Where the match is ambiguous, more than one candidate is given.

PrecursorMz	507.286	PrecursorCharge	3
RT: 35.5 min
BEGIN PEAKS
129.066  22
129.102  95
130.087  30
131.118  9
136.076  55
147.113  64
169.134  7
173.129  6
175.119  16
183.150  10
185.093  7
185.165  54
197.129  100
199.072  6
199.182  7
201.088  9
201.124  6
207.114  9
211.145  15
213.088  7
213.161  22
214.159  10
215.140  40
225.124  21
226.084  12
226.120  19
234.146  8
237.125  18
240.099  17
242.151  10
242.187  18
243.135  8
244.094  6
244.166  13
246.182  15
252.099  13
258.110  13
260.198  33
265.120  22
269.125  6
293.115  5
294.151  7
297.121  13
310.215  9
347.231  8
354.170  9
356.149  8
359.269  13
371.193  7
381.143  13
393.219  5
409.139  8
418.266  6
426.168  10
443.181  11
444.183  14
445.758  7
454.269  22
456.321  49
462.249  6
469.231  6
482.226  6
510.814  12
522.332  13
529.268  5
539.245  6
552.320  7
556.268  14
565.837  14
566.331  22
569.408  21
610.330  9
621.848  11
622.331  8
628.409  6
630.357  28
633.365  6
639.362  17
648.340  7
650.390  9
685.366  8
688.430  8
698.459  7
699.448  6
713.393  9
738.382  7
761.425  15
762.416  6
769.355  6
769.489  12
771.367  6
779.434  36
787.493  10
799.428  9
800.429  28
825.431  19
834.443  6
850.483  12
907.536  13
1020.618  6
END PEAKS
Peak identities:
* 129.10 = y1-H2O
* 130.09 = y1-NH3
* 136.08 = Imm-Y
* 147.11 = y1
* 215.14 = a2
* 225.12 = b2-H2O
* 242.19 = y2-H2O
* 243.14 = b2
* 260.20 = y2
* 354.17 = b3-H2O
* 359.27 = y3
* 371.19 = int. IEQ
* 445.76 = y7-NH3^2
* 454.27 = y7^2
* 482.23 = b4-H2O
* 510.81 = y8^2
* 522.33 = y4
* 565.84 = y9-H2O^2
* 566.33 = y9-NH3^2
* 630.36 = y10-H2O^2
* 633.37 = y5-NH3
* 639.36 = y10^2
* 650.39 = y5
* 761.43 = y6-H2O
* 762.42 = y6-NH3
* 779.43 = y6
* 907.54 = y7
* 1020.62 = y8
Proposed sequence: EIEQLKEQYVIK
How sure: 0.99
Elemental formula: C69H114N16O22
Calculated mass: 1518.8294 Da
Backbone bonds with an ion: 9 of 11
Observed mass: 1518.836 Da
Residues whose order the peaks leave open: E1-I2, E3-Q4

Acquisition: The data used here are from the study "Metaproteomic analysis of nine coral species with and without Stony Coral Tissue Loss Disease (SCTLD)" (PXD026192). Sample conditions: organism: Pseudodiploria strigosa; material: coral nubbin (tissue with skeleton). Digested with trypsin. Acquisition was done on Orbitrap Fusion Lumos.